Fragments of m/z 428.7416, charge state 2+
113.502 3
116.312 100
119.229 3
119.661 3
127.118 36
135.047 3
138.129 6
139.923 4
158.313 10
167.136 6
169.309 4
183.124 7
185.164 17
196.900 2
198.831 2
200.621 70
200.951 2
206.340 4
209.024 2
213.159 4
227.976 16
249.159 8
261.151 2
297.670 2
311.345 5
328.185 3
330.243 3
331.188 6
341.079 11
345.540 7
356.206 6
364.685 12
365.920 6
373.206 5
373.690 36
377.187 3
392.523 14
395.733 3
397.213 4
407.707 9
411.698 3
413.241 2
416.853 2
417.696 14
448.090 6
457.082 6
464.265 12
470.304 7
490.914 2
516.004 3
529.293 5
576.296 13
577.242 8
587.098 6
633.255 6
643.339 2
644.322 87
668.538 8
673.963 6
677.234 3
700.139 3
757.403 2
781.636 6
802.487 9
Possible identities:
1. VIN(deam)GVPEK, very likely
Mods: deamidation on N3 | Chemical formula: C38H65N9O13 | Calculated monoisotopic mass: 855.4702 Da | Bonds covered: 4 of 7
Identified fragments: 185.16 = a2, 213.16 = b2, 328.19 = b3, 373.21 = y3, 529.29 = y5, 644.32 = y6, 757.40 = y7

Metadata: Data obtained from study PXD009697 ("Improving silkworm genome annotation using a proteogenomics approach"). Origin (species): Bombyx mori. Proteogenomic reannotation of the silkworm genome using about 9.8 million mass spectra pooled from earlier proteomics analyses of many silkworm tissues (silk glands, gonads, head, brain, endocrine glands, hemolymph, fat body, embryo) of domestic silkworm and posterior silk gland of wild silkworm. Spectra were searched to find new genes, splice variants and corrected gene models. Proteins extracted, separated by SDS-PAGE, in-gel digested; peptides analysed by shotgun nanoflow LC-MS/MS on an Ettan MDLC system coupled to an LTQ-Orbitrap. The proteins underwent trypsin digestion. Analysis was carried out on LTQ Orbitrap.